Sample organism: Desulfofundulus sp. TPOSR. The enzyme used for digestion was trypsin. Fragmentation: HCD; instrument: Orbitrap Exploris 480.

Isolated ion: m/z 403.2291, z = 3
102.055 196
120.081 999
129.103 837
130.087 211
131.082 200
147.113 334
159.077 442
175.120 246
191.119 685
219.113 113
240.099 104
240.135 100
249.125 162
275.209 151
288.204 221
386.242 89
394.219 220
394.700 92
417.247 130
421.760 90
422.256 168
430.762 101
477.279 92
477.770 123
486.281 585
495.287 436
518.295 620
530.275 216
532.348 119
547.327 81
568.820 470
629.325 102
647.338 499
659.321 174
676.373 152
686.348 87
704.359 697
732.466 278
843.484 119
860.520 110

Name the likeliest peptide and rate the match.
AFEQSIKEKK
P(correct): 99%
Alternatives: n/a

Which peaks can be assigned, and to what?
147.113 → y1
275.209 → y2
532.348 → y4
732.466 → y6
860.520 → y7
430.762 → y7^2+
495.287 → y8^2+
568.820 → y9^2+
219.113 → b2
129.103 → y1-H2O
130.087 → y1-NH3
386.242 → y3-H2O
421.760 → y7-H2O^2+
422.256 → y7-NH3^2+
486.281 → y8-H2O^2+
191.119 → a2
102.055 → immonium E
120.081 → immonium F
Probable second peptide in the scan: TGETEIR/2 at m/z 403.21, with b2 159.077, y1 175.120, y2 288.204, y3 417.247, y4 518.295, y5 647.338, y6 704.359